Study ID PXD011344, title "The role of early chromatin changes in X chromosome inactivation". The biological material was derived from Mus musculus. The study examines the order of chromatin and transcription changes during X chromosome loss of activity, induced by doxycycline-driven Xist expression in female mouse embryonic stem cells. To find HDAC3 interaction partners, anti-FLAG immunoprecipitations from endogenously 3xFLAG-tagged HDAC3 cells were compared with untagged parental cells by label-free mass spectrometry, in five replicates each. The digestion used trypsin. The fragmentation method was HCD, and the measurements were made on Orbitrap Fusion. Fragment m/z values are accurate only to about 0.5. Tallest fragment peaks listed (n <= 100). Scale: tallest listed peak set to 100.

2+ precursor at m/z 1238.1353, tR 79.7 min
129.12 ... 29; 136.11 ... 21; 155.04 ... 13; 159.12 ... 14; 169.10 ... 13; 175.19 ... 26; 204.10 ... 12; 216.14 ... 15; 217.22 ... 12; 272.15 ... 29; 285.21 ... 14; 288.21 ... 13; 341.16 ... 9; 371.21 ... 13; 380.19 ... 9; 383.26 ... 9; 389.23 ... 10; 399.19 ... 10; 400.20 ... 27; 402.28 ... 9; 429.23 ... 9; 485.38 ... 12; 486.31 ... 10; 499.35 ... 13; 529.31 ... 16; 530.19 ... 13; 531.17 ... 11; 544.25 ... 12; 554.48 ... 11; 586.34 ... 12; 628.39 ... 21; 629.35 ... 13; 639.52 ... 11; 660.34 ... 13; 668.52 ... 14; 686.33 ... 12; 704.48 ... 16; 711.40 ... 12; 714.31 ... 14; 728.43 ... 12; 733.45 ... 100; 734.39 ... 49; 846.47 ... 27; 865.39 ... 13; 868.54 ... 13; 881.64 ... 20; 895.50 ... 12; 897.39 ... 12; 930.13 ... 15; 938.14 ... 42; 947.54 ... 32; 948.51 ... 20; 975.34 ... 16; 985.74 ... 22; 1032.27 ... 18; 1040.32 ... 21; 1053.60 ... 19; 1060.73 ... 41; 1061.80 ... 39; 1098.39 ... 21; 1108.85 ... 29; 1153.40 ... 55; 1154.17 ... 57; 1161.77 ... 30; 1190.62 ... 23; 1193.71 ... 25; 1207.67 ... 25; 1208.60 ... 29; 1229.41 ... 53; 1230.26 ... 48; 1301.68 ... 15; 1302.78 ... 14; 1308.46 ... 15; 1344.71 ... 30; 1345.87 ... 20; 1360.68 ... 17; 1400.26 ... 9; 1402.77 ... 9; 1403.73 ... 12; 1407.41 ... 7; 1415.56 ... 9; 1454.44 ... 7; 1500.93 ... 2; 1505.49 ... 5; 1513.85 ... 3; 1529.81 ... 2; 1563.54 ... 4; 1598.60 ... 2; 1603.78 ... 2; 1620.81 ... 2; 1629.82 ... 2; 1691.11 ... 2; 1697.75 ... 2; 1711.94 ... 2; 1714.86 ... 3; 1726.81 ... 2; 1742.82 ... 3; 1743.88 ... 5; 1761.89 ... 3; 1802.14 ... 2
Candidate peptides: {"GPPFSDLASMQHFITLPHVQPR": 0.99}
Modified residues: none
Intensity explained: 40%
Cleavages seen: 15 of 21
Protein: Protein Shroom2 (Shroom2, A2ALU4)
Protein positions: 343-364
Organism: Mus musculus
Residues whose order the peaks leave open: G1-P2, P3-F4, S5-D6, A8-S9, M10-Q11, P17-H18
Annotated peaks: b2 (155.04); y1 (175.19); y2 (272.15); a4 (371.21); y3-NH3 (383.26); b4 (399.19); y3 (400.20); y4 (499.35); a7 (686.33); b7 (714.31); y6 (733.45); y6 M+1 (734.39); y7 (846.47); y15^2 (881.64); y16^2 (938.14); y8 (947.54); y8 M+1 (948.51); y9 (1060.73); y10-NH3 (1190.62); y10 (1207.67); precursor-H2O^2 (1229.41); y11 (1344.71); y11 M+1 (1345.87); b13 (1415.56); y13 (1603.78); b15 (1629.82); a16 (1714.86); b16 (1742.82); y15-H2O (1743.88); y15 (1761.89)